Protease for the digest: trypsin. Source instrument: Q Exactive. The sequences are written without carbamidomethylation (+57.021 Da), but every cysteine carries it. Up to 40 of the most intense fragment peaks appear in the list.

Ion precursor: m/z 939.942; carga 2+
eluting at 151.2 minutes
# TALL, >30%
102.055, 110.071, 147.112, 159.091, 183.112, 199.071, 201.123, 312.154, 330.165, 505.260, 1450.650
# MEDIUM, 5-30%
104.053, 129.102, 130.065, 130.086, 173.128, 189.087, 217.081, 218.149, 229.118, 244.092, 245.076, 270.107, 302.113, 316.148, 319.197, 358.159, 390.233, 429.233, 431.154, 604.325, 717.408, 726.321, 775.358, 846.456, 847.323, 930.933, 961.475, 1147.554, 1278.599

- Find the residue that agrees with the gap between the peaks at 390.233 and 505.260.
  The two peaks differ by 115.027; this matches aspartate (D), residue mass 115.027.

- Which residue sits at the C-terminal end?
  Lysine, i.e. K.

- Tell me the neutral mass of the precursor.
  First m/z − 1.00728, then × 2: 1877.869 Da.

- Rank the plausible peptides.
  LSEVN(+0.98)GMWDELVDATAK, 0.98

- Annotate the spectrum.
  y1 147.112, y2 218.149, y3 319.197, y4 390.233, y5 505.260, y6 604.325, y7 717.408, y8 846.456, y9 961.475, y10 1147.554, y11 1278.599, y13 1450.650, y14 2+ 775.358, b2 201.123, b3 330.165, b4 429.233, y1-H2O 129.102, y1-NH3 130.086, b2-H2O 183.112, b3-H2O 312.154, a2 173.128, precursor-H2O 2+ 930.933, int SE-CO 189.087, int SE-H2O 199.071, int SE 217.081, int EV 229.118, int DE 245.076, int WD 302.113, int SEV 316.148, int DEL 358.159, int WDE 431.154, Imm-E 102.055, Imm-M 104.053, Imm-W 159.091

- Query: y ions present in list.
  y1, y2, y3, y4, y5, y6, y7, y8, y9, y10, y11, y13 and y14.

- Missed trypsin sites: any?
  No missed sites.